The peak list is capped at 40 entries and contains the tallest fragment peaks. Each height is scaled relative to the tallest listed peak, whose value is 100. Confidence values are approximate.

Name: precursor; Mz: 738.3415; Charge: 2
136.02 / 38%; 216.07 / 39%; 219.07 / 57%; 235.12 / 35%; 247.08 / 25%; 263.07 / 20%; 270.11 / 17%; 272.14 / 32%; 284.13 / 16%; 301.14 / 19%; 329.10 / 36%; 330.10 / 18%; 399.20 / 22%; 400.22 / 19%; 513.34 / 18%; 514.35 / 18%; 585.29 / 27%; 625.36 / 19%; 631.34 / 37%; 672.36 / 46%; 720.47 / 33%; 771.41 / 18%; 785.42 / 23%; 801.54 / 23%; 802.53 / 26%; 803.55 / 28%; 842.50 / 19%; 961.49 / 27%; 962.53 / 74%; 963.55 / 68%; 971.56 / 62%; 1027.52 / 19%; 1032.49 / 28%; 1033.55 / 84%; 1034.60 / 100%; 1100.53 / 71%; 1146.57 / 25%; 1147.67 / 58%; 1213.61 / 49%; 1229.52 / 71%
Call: VFEEDALSWEDK[Label:13C(6)15N(2)]
Reliability: secure
Alternative assignments: none in contention
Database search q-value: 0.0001; From protein: Cytoplasmic dynein 1 heavy chain 1 (DYNC1H1, Q14204); Location: 1515-1526; Protein's organism: Homo sapiens; Order not fixed by the main ion series: V1-F2, D5-A6, D11-K12
Fragment matches: 270.11 y(2); 399.20 y(3); 585.29 y(4); 672.36 y(5); 785.42 y(6); 971.56 y(8); 1100.53 y(9); 1229.52 y(10); 247.08 b(2); 219.07 a(2)

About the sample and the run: Sample species: Homo sapiens. Enzyme: trypsin. Instrument used: Orbitrap Ascend. Fragmentation used: HCD. Expect fragment mass errors of up to 0.5 m/z.